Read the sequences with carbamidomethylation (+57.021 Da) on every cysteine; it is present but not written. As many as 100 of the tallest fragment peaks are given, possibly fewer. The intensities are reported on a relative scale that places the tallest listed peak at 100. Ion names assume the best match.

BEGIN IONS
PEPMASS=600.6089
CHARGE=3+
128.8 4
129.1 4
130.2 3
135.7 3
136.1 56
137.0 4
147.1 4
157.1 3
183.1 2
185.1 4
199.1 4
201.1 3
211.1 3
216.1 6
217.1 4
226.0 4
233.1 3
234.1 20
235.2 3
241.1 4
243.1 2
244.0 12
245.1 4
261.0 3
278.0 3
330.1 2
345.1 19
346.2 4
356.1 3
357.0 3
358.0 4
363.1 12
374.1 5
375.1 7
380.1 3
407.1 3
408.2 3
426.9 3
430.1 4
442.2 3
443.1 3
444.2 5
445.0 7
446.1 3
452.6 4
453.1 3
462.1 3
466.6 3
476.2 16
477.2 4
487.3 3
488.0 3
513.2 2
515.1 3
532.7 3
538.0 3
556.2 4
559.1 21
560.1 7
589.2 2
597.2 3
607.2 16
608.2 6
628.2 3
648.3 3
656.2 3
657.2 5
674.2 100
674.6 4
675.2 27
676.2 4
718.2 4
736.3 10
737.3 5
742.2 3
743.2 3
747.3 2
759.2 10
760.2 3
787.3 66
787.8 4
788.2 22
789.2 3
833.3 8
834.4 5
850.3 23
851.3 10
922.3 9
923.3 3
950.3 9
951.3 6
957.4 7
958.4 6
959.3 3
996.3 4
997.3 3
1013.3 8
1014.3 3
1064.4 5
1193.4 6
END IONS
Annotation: y1 +K = 147.1, y2 +S = 234.1, y3 +E = 363.1, y4 +I = 476.2, y5 +M = 607.2, y6 +E = 736.3, y7 +N = 850.3, y8 +Y = 1013.3, b4 = 444.2, b5 +N[Deamidated] = 559.1, b6 +D = 674.2, b7 +L = 787.3, b8 +Y = 950.3, b9 +N = 1064.4, b10 +E = 1193.4, y3-18 = 345.1, y5-18 = 589.2, y6-18 = 718.2, b2-17 = 241.1, b6-18 = 656.2, b6-17 = 657.2, a7 = 759.2, a8 = 922.3, imm(Y) = 136.1, y4 isotope = 477.2, b5 isotope = 560.1, y5 isotope = 608.2, y6 isotope = 737.3, y7 isotope = 851.3, b8 isotope = 951.3, y8 isotope = 1014.3
Best match: TREGN[Deamidated]DLYNEMIESK
Conf.: 90%
Mods: deamidation on N5
Monoisotopic mass: 1798.8043 Da
Bond coverage: 11 of 14
Protein match: ATP synthase subunit beta (atpD, Q10Z38)
Location: 196-210
Order not fixed by the main ion series: T1-G4

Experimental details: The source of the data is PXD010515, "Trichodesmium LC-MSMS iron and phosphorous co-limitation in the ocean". The sample was obtained from Trichodesmium erythraeum IMS101. The sample: strain: IMS101. The protease here was trypsin. Data were collected on Orbitrap Fusion. MS2 resolution: low (0.5 m/z tolerance).